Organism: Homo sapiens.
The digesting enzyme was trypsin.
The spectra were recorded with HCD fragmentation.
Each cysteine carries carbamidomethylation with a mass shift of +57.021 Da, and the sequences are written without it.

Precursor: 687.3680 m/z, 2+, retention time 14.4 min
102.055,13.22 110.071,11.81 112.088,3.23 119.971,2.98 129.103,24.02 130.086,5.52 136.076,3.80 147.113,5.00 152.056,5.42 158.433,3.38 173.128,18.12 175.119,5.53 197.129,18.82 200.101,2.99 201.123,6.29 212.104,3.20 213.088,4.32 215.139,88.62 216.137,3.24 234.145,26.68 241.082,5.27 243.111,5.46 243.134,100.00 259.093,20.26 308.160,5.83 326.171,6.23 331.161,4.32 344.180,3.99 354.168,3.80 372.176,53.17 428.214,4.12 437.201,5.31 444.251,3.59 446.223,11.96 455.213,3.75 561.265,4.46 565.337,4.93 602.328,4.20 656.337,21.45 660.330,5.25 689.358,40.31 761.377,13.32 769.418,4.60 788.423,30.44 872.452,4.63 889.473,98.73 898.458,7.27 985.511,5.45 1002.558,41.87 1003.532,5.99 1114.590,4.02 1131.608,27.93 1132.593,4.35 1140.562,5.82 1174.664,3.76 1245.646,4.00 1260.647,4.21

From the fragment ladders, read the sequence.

Precursor: m/z 687.3680; charge: 2+; neutral mass: 1372.721 Da.

From the C-terminus, the y series, with water plus one proton (19.018) as its origin:
y1 147.113: +128.095 = K
y2 234.145: +87.032 = S
y4 446.223: +212.078 = possibly D + P (order not shown)
y5 602.328: +156.105 = R
y6 689.358: +87.030 = S
y7 788.423: +99.065 = V
y8 889.473: +101.050 = T
y9 1002.558: +113.085 = L/I
y10 1131.608: +129.050 = E
y11 1260.647: +129.039 = E
Remaining mass between the last y ion and MH+: 113.08 = L/I

Here is the b series, read from the N-terminus and starting from a proton (1.007):
b2 243.134: +242.127 = possibly E + L/I, or K + N (order not shown)
b3 372.176: +129.042 = E

Reading, N- to C-terminus: LEELTVSR<212.078>SK (unresolved stretches are given as masses). L is written for L/I.

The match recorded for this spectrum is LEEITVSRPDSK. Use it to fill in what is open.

PD weighs 212.080, for the gap of 212.078.
Calculated mass 1372.720 Da; observed 1372.721 Da.

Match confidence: 99%
Peak labels: {"b2": 243.134, "y8": 889.473, "a2": 215.139, "b3": 372.176, "y9": 1002.558, "y6": 689.358, "y7": 788.423, "y10": 1131.608, "y2": 234.145, "y1-H2O": 129.103, "internal EE": 259.093, "internal TV-CO": 173.128, "imm. E": 102.055, "y4": 446.223, "internal TV": 201.123, "y1-NH3": 130.086, "internal EE-H2O": 241.082, "y1": 147.113, "y8-NH3": 872.452, "y3-H2O": 331.161, "internal PD": 213.088, "y11": 1260.647, "y5": 602.328, "y4-H2O": 428.214, "a3": 344.180, "b3-H2O": 354.168, "y2-H2O": 216.137, "imm. R-NH3": 112.088}